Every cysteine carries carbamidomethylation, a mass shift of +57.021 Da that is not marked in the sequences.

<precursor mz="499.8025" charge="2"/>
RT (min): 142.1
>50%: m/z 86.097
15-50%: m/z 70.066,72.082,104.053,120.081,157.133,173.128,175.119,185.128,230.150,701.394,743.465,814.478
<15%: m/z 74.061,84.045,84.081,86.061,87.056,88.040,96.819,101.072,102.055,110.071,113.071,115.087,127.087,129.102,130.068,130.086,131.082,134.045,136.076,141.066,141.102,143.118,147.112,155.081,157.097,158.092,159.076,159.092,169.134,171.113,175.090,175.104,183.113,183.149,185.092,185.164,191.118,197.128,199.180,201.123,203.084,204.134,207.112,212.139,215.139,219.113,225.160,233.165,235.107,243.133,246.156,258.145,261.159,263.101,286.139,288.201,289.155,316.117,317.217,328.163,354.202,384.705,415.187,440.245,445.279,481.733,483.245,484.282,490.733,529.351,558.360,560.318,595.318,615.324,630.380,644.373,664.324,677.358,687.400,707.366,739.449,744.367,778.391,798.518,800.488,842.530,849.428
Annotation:
mz,ion
84.045,imm Q-NH3
86.097,imm L/I
88.040,imm D
101.072,imm Q
157.133,a2
158.092,y1-NH3
175.119,y1
185.128,b2
286.139,internal LGD
288.201,y2
529.351,y4
644.373,y5
701.394,y6
814.478,y7
Candidate sequences: {"ALLGDQLLR": 0.99}
Modified residues: none
Calculated mass: 997.5920 Da
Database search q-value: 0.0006
Observed mass: 997.590 Da
Residues whose order the peaks leave open: A1-L2, Q6-L7

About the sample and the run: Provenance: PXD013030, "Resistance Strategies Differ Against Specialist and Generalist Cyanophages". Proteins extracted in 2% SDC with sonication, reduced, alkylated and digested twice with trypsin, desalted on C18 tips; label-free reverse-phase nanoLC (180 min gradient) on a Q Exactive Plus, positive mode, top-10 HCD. Conditions of this sample: organism: Synechococcus; treatment: uninfected. The peptides come from proteins digested with trypsin. These are HCD spectra.